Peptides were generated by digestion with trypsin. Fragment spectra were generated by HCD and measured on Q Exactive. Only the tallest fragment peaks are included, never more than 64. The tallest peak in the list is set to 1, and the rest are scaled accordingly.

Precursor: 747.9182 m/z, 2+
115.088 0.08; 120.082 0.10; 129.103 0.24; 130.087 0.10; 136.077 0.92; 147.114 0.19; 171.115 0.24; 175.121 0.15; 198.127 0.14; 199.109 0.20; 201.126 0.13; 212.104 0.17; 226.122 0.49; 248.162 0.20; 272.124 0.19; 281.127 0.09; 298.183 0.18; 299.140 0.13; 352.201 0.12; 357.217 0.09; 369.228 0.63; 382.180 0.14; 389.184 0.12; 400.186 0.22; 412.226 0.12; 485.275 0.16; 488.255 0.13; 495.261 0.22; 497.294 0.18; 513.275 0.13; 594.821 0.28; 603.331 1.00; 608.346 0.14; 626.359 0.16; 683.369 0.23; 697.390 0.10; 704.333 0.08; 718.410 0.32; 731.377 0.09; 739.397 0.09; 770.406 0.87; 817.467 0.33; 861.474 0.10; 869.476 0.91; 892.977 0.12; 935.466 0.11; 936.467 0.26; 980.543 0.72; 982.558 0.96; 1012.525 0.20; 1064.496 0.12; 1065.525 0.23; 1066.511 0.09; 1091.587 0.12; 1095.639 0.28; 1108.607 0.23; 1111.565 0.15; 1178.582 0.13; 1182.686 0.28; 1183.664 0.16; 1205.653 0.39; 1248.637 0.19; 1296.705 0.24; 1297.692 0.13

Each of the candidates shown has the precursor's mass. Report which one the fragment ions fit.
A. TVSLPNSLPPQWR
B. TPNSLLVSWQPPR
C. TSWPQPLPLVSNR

The answer is B. Ion matches (b and y): 4 for A, 14 for B and 2 for C.

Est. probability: 0.99
Fragment matches:
  982.56 y8
  869.48 y7
  770.41 y6
  980.54 b9-H2O
  369.23 y3
  226.12 internal-QP
  1205.65 b11-H2O
  1182.69 y10
  1095.64 y9
  1296.71 y11
  171.12 a2
  683.37 y5
  1108.61 b10-H2O
  495.26 b5-H2O
  400.19 b4
  199.11 b2
  497.29 y4
  212.10 internal-PN
  626.36 b6
  485.28 a5
  175.12 y1
  382.18 b4-H2O
  608.35 b6-H2O
  198.13 internal-QP-CO
  299.14 internal-PNS
  513.28 b5
  201.13 internal-SL
  412.23 internal-PNSL
  352.20 y3-NH3
  697.39 y12 2+
  281.13 internal-PNS-H2O
  739.40 prec-NH3 2+